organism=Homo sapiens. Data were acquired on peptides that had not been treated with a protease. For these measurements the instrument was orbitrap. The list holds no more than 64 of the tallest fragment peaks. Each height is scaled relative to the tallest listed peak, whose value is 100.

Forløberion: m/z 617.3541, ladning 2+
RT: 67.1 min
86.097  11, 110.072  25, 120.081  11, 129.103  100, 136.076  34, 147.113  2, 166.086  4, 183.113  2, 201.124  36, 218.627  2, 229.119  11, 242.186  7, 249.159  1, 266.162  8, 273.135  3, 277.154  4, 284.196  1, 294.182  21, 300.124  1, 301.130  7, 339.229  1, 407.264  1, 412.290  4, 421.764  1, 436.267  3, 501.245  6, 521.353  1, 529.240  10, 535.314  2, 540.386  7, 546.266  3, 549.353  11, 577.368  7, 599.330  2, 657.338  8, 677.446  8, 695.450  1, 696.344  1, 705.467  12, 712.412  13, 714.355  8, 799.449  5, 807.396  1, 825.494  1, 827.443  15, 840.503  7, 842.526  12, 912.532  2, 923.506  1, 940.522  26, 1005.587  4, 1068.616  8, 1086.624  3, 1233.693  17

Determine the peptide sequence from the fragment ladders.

Given a precursor m/z of 617.3541 and a charge of 2+, the neutral mass equals 1232.694 Da.

The y series is read from the C-terminus and starts from water plus a proton (19.018):
y1 166.086: +147.068 = F
y2 294.182: +128.096 = K
y3 407.264: +113.082 = L/I
y5 577.368: +170.104 = a gap (could be A + V, or G + L/I, in either order)
y6 705.467: +128.099 = K
y7 842.526: +137.059 = H
y8 1005.587: +163.061 = Y
Interval from the last y ion to the full peptide (MH+): 228.11 = a gap (could be D + L/I, or E + V, in either order)

b-ion ladder, read starting at the N-terminus, from a single proton (1.007):
b2 229.119: +228.112 = a gap (could be D + L/I, or E + V, or M + P, in either order)
b4 529.240: +300.121 = a gap (could be H + Y, or N + W, in either order)
b5 657.338: +128.098 = K
b6 714.355: +57.017 = G
b7 827.443: +113.088 = L/I
b8 940.522: +113.079 = L/I
b9 1068.616: +128.094 = K
From the last b ion to the whole peptide (MH+ - H2O): 147.07 = F

From these steps alone: <gap 228.112>YHKGLLKF. I and L are not distinguished.

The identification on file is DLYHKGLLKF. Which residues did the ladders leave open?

DL accounts for the 228.112 gap (calc. 228.111).
Whole peptide: calculated 1232.692 Da, measured 1232.694.

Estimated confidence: 99%
Ions assigned:
* 86.097 = imm. L/I
* 110.072 = imm. H
* 120.081 = imm. F
* 136.076 = imm. Y
* 166.086 = y1
* 201.124 = a2
* 229.119 = b2
* 242.186 = int. LK
* 266.162 = int. HK
* 273.135 = int. YH-CO
* 277.154 = y2-NH3
* 284.196 = int. GLL
* 294.182 = y2
* 301.130 = int. YH
* 407.264 = y3
* 412.290 = int. KGLL
* 421.764 = y7 2+
* 436.267 = int. HKGL
* 501.245 = a4
* 529.240 = b4
* 577.368 = y5
* 657.338 = b5
* 696.344 = b6-H2O
* 705.467 = y6
* 714.355 = b6
* 799.449 = a7
* 825.494 = y7-NH3
* 827.443 = b7
* 842.526 = y7
* 912.532 = a8
* 923.506 = b8-NH3
* 940.522 = b8
* 1005.587 = y8
* 1068.616 = b9
* 1233.693 = prec